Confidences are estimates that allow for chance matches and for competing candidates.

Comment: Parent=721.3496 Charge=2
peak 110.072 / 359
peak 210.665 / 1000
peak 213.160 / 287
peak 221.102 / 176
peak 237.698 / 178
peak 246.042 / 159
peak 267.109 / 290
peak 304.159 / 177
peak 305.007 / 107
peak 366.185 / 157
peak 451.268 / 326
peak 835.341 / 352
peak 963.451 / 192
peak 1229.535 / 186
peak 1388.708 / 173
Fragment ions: 304.159 y2 +ER, 835.341 y7, 1229.535 y10 +EHK, 213.160 b2 +IV, 110.072 imm H
Sequence: IVEHKDASEEER (prob. 0.90)
PTMs: none; Theoretical neutral mass: 1440.6845 Da; Error: +0.1 ppm; From protein: Bifunctional protein GlmU (glmU, P14192); Location: 153-164; Organism: Bacillus subtilis; Neutral mass: 1440.685 Da; Residues the ladder does not order: I1-V2, E3-K5, D6-E10, E11-R12

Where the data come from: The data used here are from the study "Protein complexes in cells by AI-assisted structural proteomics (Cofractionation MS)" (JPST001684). Species of origin: Bacillus subtilis subsp. subtilis str. 168. The sample: strain: 168. Proteolysis: trypsin. For these measurements the instrument was Q Exactive.